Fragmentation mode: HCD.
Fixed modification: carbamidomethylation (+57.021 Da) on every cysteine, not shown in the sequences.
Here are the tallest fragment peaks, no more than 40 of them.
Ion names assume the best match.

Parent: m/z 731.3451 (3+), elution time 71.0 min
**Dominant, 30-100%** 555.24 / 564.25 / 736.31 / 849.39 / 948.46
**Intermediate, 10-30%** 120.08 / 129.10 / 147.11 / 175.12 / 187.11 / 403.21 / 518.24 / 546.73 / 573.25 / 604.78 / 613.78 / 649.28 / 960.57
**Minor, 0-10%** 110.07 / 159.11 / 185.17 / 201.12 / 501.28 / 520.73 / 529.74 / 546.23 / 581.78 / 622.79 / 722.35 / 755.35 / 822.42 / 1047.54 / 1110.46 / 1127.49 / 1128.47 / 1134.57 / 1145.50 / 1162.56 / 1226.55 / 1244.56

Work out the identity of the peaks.
175.12,y1 +R
403.21,y3 +NN
518.24,y4 +D
649.28,y5 +M
736.31,y6 +S
849.39,y7 +L
948.46,y8 +V
1047.54,y9 +V
1134.57,y10 +S
755.35,b6
529.74,b9^2+ +SDT
1145.50,b10 +S
573.25,b10^2+
1244.56,b11 +V
622.79,b11^2+
520.73,b9-H2O^2+
1127.49,b10-H2O
1128.47,b10-NH3
564.25,b10-H2O^2+
1226.55,b11-H2O
613.78,b11-H2O^2+
159.11,int SV-CO
187.11,int SV
201.12,int IS
110.07,immonium H

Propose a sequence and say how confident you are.
QM[+15.9949]QTHISDTSVVLSMDNNR - 99%

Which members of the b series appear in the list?
b6, b9, b10 and b11.